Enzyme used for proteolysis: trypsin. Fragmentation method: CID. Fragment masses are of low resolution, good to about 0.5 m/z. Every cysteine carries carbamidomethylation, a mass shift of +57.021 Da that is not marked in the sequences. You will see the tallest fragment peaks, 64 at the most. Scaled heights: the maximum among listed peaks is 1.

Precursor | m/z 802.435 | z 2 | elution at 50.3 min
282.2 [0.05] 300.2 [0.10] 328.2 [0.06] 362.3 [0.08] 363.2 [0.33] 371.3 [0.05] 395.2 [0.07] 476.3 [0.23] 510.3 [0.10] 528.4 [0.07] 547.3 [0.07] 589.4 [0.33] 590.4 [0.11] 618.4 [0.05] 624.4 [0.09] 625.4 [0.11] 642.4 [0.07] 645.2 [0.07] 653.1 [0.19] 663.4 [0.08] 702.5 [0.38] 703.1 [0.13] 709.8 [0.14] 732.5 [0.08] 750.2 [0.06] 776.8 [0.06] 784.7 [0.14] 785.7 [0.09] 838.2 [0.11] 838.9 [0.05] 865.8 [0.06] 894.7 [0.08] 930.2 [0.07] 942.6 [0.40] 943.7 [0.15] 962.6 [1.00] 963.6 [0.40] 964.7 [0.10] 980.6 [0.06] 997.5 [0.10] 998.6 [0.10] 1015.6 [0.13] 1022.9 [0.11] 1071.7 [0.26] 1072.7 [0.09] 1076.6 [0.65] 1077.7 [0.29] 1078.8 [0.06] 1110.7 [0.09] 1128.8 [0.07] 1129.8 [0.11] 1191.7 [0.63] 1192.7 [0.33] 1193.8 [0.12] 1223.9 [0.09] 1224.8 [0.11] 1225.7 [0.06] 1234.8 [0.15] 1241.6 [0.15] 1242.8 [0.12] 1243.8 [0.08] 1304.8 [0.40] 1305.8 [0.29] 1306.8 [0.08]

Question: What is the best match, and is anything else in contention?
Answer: EAVLDNPYILITDK
Estimated confidence: 99%

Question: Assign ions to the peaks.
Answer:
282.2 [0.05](b3-H2O) 300.2 [0.10](b3) 328.2 [0.06](?) 362.3 [0.08](?) 363.2 [0.33](y3) 371.3 [0.05](?) 395.2 [0.07](b4-H2O) 476.3 [0.23](y4) 510.3 [0.10](b5-H2O) 528.4 [0.07](b5) 547.3 [0.07](?) 589.4 [0.33](y5) 590.4 [0.11](y5 isotope) 618.4 [0.05](?) 624.4 [0.09](b6-H2O) 625.4 [0.11](b6-NH3) 642.4 [0.07](b6) 645.2 [0.07](?) 653.1 [0.19](y11^2) 663.4 [0.08](?) 702.5 [0.38](y6) 703.1 [0.13](?) 709.8 [0.14](?) 732.5 [0.08](?) 750.2 [0.06](?) 776.8 [0.06](?) 784.7 [0.14](?) 785.7 [0.09](?) 838.2 [0.11](?) 838.9 [0.05](?) 865.8 [0.06](?) 894.7 [0.08](?) 930.2 [0.07](?) 942.6 [0.40](?) 943.7 [0.15](?) 962.6 [1.00](y8) 963.6 [0.40](y8 isotope) 964.7 [0.10](?) 980.6 [0.06](?) 997.5 [0.10](b9-H2O) 998.6 [0.10](?) 1015.6 [0.13](b9) 1022.9 [0.11](?) 1071.7 [0.26](?) 1072.7 [0.09](?) 1076.6 [0.65](y9) 1077.7 [0.29](y9 isotope) 1078.8 [0.06](?) 1110.7 [0.09](?) 1128.8 [0.07](b10) 1129.8 [0.11](?) 1191.7 [0.63](y10) 1192.7 [0.33](y10 isotope) 1193.8 [0.12](?) 1223.9 [0.09](?) 1224.8 [0.11](?) 1225.7 [0.06](?) 1234.8 [0.15](?) 1241.6 [0.15](b11) 1242.8 [0.12](?) 1243.8 [0.08](?) 1304.8 [0.40](y11) 1305.8 [0.29](y11 isotope) 1306.8 [0.08](?)

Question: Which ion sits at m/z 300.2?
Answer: The peak at m/z 300.2 is assigned to b3, which represents the first 3 residues (EAV), charge 1+.